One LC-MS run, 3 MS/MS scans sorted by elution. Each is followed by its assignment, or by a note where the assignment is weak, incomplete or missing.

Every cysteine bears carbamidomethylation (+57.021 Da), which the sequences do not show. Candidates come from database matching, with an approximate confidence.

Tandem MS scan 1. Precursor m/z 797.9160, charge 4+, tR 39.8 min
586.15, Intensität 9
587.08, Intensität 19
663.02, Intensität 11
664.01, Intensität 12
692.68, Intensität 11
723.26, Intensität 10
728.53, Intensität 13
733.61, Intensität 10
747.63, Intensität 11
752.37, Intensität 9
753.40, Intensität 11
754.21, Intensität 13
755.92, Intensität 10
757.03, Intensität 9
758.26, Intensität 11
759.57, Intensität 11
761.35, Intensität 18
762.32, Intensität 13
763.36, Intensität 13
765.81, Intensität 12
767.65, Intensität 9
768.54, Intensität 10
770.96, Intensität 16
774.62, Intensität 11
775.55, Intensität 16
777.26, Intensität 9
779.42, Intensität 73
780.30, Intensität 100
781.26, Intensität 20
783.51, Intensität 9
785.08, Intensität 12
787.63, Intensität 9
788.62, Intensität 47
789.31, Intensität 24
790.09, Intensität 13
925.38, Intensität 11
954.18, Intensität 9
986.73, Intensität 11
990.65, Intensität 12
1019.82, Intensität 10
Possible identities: no reliable match

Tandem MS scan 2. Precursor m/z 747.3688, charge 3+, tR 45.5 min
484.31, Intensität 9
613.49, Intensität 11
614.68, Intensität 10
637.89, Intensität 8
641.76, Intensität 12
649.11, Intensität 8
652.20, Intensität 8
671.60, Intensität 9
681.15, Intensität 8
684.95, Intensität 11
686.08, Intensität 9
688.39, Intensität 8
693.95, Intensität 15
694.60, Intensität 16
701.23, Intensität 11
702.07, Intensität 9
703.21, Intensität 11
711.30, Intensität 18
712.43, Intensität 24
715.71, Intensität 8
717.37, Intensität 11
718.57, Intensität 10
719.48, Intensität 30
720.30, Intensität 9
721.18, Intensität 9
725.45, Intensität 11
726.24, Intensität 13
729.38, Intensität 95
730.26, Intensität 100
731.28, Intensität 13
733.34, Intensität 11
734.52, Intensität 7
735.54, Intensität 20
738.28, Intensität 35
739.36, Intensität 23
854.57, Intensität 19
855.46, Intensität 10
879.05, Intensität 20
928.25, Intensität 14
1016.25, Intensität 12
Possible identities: unidentified

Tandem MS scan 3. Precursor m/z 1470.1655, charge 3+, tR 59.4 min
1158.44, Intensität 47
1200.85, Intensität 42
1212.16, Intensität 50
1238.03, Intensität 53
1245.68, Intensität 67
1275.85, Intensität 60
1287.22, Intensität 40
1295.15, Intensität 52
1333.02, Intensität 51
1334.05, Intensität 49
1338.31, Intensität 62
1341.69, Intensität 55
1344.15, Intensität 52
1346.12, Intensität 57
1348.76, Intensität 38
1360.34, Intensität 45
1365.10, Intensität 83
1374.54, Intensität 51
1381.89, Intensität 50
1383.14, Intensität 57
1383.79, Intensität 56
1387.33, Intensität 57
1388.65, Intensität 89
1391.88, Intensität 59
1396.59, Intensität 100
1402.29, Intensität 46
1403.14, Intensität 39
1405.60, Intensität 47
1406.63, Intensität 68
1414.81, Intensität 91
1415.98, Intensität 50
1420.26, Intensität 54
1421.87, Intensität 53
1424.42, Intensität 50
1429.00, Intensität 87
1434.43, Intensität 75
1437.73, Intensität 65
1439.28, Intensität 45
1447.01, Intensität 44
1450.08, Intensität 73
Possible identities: none found

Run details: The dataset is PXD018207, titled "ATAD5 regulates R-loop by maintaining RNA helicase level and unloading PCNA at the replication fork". The sample under study is from Homo sapiens. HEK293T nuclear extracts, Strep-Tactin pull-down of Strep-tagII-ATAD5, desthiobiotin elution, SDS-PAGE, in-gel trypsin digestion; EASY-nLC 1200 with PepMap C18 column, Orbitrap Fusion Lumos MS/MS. Protein digestion was performed with trypsin. Acquired on Orbitrap Fusion Lumos with CID. Expect fragment mass errors of up to 0.5 m/z.